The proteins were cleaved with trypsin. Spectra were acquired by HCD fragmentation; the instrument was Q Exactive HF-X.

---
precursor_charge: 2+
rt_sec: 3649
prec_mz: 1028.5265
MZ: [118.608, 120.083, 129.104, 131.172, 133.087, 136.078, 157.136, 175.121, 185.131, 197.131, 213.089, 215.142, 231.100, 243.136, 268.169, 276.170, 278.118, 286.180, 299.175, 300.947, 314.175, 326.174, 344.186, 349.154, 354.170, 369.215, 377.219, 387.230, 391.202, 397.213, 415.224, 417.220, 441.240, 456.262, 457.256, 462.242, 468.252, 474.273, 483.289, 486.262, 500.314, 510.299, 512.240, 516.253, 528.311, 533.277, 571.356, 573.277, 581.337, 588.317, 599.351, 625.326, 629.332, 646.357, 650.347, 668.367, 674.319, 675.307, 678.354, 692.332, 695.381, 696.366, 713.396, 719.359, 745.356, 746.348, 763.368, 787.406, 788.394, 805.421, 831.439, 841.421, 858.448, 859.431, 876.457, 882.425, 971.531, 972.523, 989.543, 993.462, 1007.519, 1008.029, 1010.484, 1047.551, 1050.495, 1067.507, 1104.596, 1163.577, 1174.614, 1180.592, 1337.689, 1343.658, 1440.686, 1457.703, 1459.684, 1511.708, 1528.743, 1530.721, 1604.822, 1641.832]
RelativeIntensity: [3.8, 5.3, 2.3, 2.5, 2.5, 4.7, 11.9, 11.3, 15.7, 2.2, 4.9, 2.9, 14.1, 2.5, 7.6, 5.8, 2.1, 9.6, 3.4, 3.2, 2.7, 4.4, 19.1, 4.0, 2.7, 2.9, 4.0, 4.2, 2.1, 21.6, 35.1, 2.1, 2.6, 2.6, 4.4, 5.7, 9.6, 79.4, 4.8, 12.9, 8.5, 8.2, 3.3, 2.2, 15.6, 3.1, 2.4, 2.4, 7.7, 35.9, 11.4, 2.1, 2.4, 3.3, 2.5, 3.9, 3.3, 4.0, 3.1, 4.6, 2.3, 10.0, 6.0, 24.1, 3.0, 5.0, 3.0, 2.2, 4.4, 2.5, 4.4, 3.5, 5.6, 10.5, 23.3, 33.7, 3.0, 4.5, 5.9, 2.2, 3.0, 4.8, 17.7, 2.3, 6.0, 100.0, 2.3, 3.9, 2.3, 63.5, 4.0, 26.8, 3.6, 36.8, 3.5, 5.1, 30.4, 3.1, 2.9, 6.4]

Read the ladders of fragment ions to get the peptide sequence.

The precursor sits at m/z 1028.5265 with charge 2+, so the neutral mass is 2055.038 Da.

Starting from water plus a proton (19.018), the y series reads from the C-terminus:
y1 175.121: +156.103 = R
y2 276.170: +101.049 = T
y3 377.219: +101.049 = T
y4 474.273: +97.054 = P
y5 588.317: +114.044 = N
y6 719.359: +131.042 = M
y7 882.425: +163.066 = Y
y8 1010.484: +128.059 = Q
y9 1067.507: +57.023 = G
y10 1180.592: +113.085 = L/I
y11 1343.658: +163.066 = Y
y12 1457.703: +114.045 = N
y13 1528.743: +71.040 = A
y14 1641.832: +113.089 = L/I
Remainder from the last y ion to MH+: 414.21 = a gap of unknown composition

b ladder, starting at 1.007 for a proton, read from the N-terminus:
b2 185.131: +184.124 = a gap that may be A + L/I (this step gives no order)
b3 286.180: +101.049 = T
b4 415.224: +129.044 = E
b5 528.311: +113.087 = L/I
b6 599.351: +71.040 = A
b7 713.396: +114.045 = N
b8 876.457: +163.061 = Y
b9 989.543: +113.086 = L/I
b ion 1337.689: +348.146 = a gap of unknown composition

Result: (184.124 Da)TELANYLGQYMNPTTR, incomplete where a mass is shown. I and L are not distinguished.

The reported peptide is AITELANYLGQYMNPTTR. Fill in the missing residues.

- AI: calculated 184.121, observed 184.124
Peptide mass: 2055.010 Da (calculated).

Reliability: very strong
Ion assignments: {"175.121": "y1", "276.170": "y2", "377.219": "y3", "474.273": "y4", "588.317": "y5", "719.359": "y6", "882.425": "y7", "1010.484": "y8", "1067.507": "y9", "1180.592": "y10", "1343.658": "y11", "1457.703": "y12", "1528.743": "y13", "1641.832": "y14", "185.131": "b2", "286.180": "b3", "415.224": "b4", "528.311": "b5", "599.351": "b6", "713.396": "b7", "876.457": "b8", "989.543": "b9", "1337.689": "b12", "456.262": "y4-18", "993.462": "y8-17", "1163.577": "y10-17", "1440.686": "y12-17", "1511.708": "y13-17", "268.169": "b3-18", "397.213": "b4-18", "510.299": "b5-18", "581.337": "b6-18", "695.381": "b7-18", "696.366": "b7-17", "858.448": "b8-18", "859.431": "b8-17", "971.531": "b9-18", "972.523": "b9-17", "157.136": "a2", "387.230": "a4", "500.314": "a5", "571.356": "a6", "197.131": "IT-18 internal", "213.089": "TE-18 internal", "215.142": "IT internal", "231.100": "TE internal", "243.136": "EL internal", "278.118": "NY internal", "299.175": "LAN internal", "314.175": "ELA internal", "326.174": "ITE-18 internal", "344.186": "ITE internal", "349.154": "ANY internal", "391.202": "NYL internal", "462.242": "LANY internal", "136.078": "imm Y"}